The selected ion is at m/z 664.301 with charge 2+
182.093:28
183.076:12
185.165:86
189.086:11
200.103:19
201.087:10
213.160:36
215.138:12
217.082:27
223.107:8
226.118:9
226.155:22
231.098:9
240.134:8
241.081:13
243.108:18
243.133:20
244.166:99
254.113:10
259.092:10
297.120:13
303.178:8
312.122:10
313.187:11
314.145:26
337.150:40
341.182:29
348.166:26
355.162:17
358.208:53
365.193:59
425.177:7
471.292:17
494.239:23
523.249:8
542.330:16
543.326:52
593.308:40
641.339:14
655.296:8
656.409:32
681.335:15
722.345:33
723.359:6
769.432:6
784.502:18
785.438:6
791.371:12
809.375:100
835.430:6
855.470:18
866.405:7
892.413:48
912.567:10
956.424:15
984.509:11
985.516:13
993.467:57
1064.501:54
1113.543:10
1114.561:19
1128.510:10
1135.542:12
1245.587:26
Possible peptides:
- QAATM(+15.99)SEVEW(+3.99)R, 0.90
Mods: oxidation on M5 and oxidation to kynurenine on W10
Formula: C54H86N16O21S
Bond coverage: 7 of 10
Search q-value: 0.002
Protein: Signal recognition particle subunit SRP68 (SRP68, Q9UHB9)
Residues: 289-299
Taxon: Homo sapiens
Precursor neutral mass: 1326.587 Da
Order not shown by the fragments: Q1-A2, A3-T4, W10-R11
Annotation:
182.093,b2-H2O
183.076,b2-NH3
200.103,b2
254.113,b3-NH3
348.166,y2-NH3
355.162,b4-NH3
365.193,y2
494.239,y3
593.308,y4
655.296,precursor-H2O²⁺
722.345,y5
791.371,y6-H2O
809.375,y6
892.413,y7-CH4SO
956.424,y7
993.467,y8-CH4SO
1064.501,y9-CH4SO
1128.510,y9
1135.542,y10-CH4SO

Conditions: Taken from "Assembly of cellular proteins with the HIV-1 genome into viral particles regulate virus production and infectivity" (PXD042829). Source species: Homo sapiens. Recorded for this sample: strain: SupT1; material: Flag immunoprecipitate from cell lysate. Peptides were generated by digestion with trypsin. Spectra from Q Exactive. Peaks come from MaxQuant's processed lists, in which most multiply charged fragments are given as 1+.